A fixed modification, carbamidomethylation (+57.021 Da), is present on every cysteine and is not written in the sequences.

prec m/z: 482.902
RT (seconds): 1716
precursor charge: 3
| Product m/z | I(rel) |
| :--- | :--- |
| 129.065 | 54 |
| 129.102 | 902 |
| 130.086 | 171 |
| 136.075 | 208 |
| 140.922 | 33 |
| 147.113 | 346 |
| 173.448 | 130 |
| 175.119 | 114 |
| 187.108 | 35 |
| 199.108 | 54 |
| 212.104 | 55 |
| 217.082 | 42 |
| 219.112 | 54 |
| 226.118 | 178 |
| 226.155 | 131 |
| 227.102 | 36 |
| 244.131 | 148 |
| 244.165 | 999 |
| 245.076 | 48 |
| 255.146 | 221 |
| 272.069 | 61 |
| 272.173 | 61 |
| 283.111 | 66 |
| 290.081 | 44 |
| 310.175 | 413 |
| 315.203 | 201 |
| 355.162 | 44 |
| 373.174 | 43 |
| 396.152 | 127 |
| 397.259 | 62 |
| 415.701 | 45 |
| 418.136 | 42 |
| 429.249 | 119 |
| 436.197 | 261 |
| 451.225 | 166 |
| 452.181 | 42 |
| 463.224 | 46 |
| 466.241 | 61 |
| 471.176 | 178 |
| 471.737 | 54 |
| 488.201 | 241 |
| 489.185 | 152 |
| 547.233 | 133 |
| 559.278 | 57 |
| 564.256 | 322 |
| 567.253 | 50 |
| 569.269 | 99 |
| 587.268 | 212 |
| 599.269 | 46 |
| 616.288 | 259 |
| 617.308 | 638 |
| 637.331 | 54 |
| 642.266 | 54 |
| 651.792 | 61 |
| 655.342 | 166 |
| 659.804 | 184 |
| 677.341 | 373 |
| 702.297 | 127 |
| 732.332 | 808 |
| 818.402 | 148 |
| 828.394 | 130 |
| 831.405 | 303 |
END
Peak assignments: y2+ 244.165, y1-H2O+ 129.102, y7+ 732.332, y6+ 617.308, y1+ 147.113, y8+ 831.405, b5+ 616.288, b4+ 488.201, y3+ 315.203, y12++ 659.804, b2-H2O+ 226.118, b4-NH3+ 471.176, y1-NH3+ 130.086, b2+ 244.131, y2-H2O+ 226.155, y4+ 429.249, y9-NH3++ 471.737, internal-DE 245.076, b5-NH3+ 599.269, b7++ 415.701, b3-H2O+ 355.162, b3+ 373.174, internal-DE-CO 217.082, b2-NH3+ 227.102
Possible identities:
1. KDEN(+0.98)KVDGMNAPK, 99%
Modified residues: deamidation on N4
Molecular formula: C59H99N17O23S
Theoretical neutral mass: 1445.6820 Da
Intensity explained: 58%
Bond coverage: 11 of 12
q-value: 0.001

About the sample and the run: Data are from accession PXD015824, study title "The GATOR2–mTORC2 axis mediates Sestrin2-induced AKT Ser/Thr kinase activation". Sample organism: Homo sapiens. Conditions of this sample: strain: HepG2; material: cell lysate; extract: anti-Flag pull-down; time: 24 h after adenovirus. Enzyme used for proteolysis: trypsin. Acquisition details: instrument Orbitrap Fusion, fragmentation HCD.